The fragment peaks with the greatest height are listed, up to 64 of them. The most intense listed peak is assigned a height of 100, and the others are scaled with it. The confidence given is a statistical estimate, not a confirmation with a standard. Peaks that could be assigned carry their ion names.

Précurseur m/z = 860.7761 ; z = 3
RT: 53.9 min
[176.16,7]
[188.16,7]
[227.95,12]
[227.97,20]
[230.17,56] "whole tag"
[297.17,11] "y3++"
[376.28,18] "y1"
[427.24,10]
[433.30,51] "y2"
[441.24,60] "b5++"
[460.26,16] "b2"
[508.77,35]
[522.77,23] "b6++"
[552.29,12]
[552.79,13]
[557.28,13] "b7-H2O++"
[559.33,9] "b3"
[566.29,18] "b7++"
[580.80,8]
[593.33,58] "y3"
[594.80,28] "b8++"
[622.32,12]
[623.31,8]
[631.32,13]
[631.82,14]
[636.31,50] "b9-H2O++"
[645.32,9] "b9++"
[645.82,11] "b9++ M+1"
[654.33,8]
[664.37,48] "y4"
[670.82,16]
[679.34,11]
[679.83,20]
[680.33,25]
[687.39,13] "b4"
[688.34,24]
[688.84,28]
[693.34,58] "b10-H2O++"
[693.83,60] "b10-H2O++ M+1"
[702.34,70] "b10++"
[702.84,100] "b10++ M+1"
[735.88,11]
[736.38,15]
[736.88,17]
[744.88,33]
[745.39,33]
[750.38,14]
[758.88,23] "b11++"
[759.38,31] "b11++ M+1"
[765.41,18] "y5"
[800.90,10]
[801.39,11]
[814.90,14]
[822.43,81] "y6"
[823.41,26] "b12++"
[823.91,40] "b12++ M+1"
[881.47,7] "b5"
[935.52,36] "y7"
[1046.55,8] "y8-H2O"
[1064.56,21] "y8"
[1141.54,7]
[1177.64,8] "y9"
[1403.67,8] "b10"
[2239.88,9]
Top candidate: [TMT6plex]-TEVQH[Carbamidomethyl]YSGTNIELGTAC[Carbamidomethyl]GK[TMT6plex]
Match confidence: 0.90
Elemental formula: C104[13C]8H180N28[15N]2O37S
Mass error: +0.4 ppm
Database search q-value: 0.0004

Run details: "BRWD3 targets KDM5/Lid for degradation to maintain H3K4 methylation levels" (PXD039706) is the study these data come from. The specimen is from Drosophila melanogaster. The sample: material: embryos; time: 18-24 h after egg laying; extract: anti-HA immunoprecipitation; mixed conditions: BRWD3-HA IP and Oregon-R control IP, 3 replicates each. Proteins were proteolysed with trypsin. Acquisition: HCD on Orbitrap Fusion.